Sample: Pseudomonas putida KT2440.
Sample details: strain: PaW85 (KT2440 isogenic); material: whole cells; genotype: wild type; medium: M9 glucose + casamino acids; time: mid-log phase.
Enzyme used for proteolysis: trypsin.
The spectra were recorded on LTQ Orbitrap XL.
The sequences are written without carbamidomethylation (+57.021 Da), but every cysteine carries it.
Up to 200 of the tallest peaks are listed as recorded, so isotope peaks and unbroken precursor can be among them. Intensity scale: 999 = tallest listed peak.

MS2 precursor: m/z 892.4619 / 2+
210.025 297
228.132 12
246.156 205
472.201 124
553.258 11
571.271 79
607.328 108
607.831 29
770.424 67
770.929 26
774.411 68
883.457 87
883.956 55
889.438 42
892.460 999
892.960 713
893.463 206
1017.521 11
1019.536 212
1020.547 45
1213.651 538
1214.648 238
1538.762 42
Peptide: EDLNVPVKDGVVASDAR
ID confidence: very likely
Also possible: nothing close
Modifications: none; Elemental formula: C75H126N22O28; Calculated mass: 1782.9112 Da; Error: -1.1 ppm; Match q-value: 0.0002; From protein: Phosphoglycerate kinase (pgk, Q88D64); Residues: 20-36
Interpreted peaks: 246.156: y2; 774.411: y8; 889.438: y9; 1017.521: y10; 1213.651: y12; 607.328: y12++; 770.424: y15++; 472.201: b4; 571.271: b5; 1538.762: b15; 553.258: b5-H2O; 883.457: p-H2O++; 892.460: p++; 228.132: int LN; 607.831: y12++ iso1; 770.929: y15++ iso1; 883.956: p-H2O++ iso1; 892.960: p++ iso1; 893.463: p++ iso2; 1214.648: y12 iso1